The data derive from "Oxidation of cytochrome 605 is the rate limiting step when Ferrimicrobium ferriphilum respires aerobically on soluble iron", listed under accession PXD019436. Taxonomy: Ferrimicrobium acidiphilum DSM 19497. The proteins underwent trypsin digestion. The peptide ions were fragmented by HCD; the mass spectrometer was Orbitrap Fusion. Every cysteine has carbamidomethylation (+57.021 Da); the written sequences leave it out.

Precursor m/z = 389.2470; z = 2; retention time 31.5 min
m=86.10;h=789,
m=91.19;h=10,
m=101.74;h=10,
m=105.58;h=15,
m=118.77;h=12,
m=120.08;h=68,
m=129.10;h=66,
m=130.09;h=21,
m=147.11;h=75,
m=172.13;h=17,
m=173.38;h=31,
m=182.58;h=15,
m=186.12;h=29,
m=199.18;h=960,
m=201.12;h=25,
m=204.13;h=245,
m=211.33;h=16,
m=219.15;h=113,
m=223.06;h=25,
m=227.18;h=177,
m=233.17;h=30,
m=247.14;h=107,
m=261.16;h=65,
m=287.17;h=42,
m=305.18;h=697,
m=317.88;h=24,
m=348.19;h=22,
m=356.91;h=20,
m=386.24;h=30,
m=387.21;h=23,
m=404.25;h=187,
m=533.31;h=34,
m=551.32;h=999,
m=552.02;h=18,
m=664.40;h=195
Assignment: LIFVTGK (confidence 0.99)
Mass error: -0.2 ppm
Matched intensity: 95%
Cleavages seen: 6 of 6
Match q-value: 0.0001
From protein: Arsenical pump-driving ATPase (arsA3, A0A0D8FSW4)
Location: 10-16
Residues the ladder does not order: none
Fragment assignments:
m=86.10;h=789 (immonium L/I),
m=91.19;h=10 (?),
m=101.74;h=10 (?),
m=105.58;h=15 (?),
m=118.77;h=12 (?),
m=120.08;h=68 (immonium F),
m=129.10;h=66 (y1-H2O),
m=130.09;h=21 (y1-NH3),
m=147.11;h=75 (y1),
m=172.13;h=17 (?),
m=173.38;h=31 (?),
m=182.58;h=15 (?),
m=186.12;h=29 (y2-H2O),
m=199.18;h=960 (a2),
m=201.12;h=25 (internal-VT),
m=204.13;h=245 (y2),
m=211.33;h=16 (?),
m=219.15;h=113 (internal-FV-CO),
m=223.06;h=25 (?),
m=227.18;h=177 (b2),
m=233.17;h=30 (internal-IF-CO),
m=247.14;h=107 (internal-FV),
m=261.16;h=65 (internal-IF),
m=287.17;h=42 (y3-H2O),
m=305.18;h=697 (y3),
m=317.88;h=24 (?),
m=348.19;h=22 (internal-FVT),
m=356.91;h=20 (?),
m=386.24;h=30 (y4-H2O),
m=387.21;h=23 (?),
m=404.25;h=187 (y4),
m=533.31;h=34 (y5-H2O),
m=551.32;h=999 (y5),
m=552.02;h=18 (?),
m=664.40;h=195 (y6)